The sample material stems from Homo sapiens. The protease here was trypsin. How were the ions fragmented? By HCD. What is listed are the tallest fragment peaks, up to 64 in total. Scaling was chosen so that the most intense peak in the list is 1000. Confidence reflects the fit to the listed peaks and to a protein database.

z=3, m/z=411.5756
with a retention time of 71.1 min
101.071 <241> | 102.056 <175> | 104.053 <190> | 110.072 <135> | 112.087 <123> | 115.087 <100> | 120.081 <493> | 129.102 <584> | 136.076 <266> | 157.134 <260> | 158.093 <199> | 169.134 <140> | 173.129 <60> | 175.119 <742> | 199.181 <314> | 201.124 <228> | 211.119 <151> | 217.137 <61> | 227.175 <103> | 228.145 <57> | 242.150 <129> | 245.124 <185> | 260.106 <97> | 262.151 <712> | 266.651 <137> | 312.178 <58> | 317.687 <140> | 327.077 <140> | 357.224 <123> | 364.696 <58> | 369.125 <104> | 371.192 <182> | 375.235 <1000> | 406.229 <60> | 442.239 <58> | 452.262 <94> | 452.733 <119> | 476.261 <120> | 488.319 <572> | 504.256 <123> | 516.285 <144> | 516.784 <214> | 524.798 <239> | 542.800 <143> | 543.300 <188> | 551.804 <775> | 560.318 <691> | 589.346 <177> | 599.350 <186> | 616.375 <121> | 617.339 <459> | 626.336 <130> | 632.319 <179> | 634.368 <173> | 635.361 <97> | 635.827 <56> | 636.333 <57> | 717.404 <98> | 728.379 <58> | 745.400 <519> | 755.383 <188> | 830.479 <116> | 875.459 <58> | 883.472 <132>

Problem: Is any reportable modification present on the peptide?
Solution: No, there is none to report.

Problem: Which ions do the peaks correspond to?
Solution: 175.119 y1 +R, 262.151 y2 +S, 375.235 y3 +I, 488.319 y4 +L, 616.375 y5 +Q, 524.798 y8++ +RFE, 560.318 y9++ +A, 617.339 b5, 745.400 b6 +Q, 158.093 y1-NH3, 245.124 y2-NH3, 357.224 y3-H2O, 599.350 y5-NH3, 875.459 y7-NH3, 516.285 y8-NH3++, 551.804 y9-NH3++, 728.379 b6-NH3, 157.134 a2, 589.346 a5, 717.404 a6, 173.129 internal IS-CO, 199.181 internal LI-CO, 201.124 internal IS, 227.175 internal LI, 228.145 internal AR, 242.150 internal QL, 371.192 internal EQL, 504.256 internal ARFE, 101.071 immonium Q, 102.056 immonium E, 112.087 immonium R-NH3, 120.081 immonium F

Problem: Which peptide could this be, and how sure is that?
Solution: LARFEQLISR
ID confidence: 0.99

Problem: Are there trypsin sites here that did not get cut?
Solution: missed=1; after R3.

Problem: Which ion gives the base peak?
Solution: The ion observed at m/z 375.235 is y3. It represents the last 3 residues (ISR), charge 1+.

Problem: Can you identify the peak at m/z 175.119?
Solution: It is y1 at m/z 175.119: the last residue (R), charge 1+.

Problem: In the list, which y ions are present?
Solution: y1, y2, y3, y4, y5, y8 and y9.